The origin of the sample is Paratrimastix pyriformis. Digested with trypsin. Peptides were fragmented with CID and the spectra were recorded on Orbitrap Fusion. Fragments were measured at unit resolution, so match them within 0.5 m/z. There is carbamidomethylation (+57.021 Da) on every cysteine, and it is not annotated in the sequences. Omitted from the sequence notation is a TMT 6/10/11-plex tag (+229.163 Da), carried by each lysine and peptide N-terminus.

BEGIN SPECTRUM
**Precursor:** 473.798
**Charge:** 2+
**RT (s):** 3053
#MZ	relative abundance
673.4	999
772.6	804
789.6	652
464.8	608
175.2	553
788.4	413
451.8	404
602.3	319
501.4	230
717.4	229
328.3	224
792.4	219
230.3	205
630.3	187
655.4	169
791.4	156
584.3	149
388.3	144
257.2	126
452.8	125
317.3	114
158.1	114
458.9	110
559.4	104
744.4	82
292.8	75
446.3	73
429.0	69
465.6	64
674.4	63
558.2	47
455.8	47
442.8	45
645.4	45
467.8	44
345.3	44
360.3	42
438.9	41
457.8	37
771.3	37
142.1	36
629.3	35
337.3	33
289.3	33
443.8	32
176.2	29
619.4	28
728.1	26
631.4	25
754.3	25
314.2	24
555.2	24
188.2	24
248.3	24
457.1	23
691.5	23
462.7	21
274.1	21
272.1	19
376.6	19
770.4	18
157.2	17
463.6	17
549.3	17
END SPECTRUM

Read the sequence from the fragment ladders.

Neutral mass 945.581 Da (precursor m/z 473.798, 2+).

The y ions, taken from the C-terminus, build up from water plus a proton (19.018):
y1 175.2: +156.2 = R
y2 274.1: +98.9 = V
y3 345.3: +71.2 = A
y4 446.3: +101.0 = T
y5 559.4: +113.1 = L/I
y6 630.3: +70.9 = A
From the final y ion to the whole peptide (MH+): 316.3 = S with the terminal +229.16

b series, read from the N-terminus, starting from a proton (1.007):
b1 317.3: +316.3 = S with the terminal +229.16
b2 388.3: +71.0 = A
b3 501.4: +113.1 = L/I
b4 602.3: +100.9 = T
b5 673.4: +71.1 = A
b6 772.6: +99.2 = V
Gap from the last b ion to MH+ - H2O: 156.0 = R

It matches SAITAVR, which is 945.581 Da by calculation. Telling L from I takes more than these masses.

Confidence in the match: secure, 99%
Fragment assignments: y1-H2O 157.2 | y1-NH3 158.1 | y1 175.2 | y2-NH3 257.2 | y2 274.1 | a1 289.3 | b1 317.3 | y3-NH3 328.3 | y3 345.3 | a2 360.3 | b2 388.3 | y4 446.3 | p-H2O++ 464.8 | b3 501.4 | y5 559.4 | b4 602.3 | y6 630.3 | y6 isotope 631.4 | a5 645.4 | b5-H2O 655.4 | b5 673.4 | b5 isotope 674.4 | b6 772.6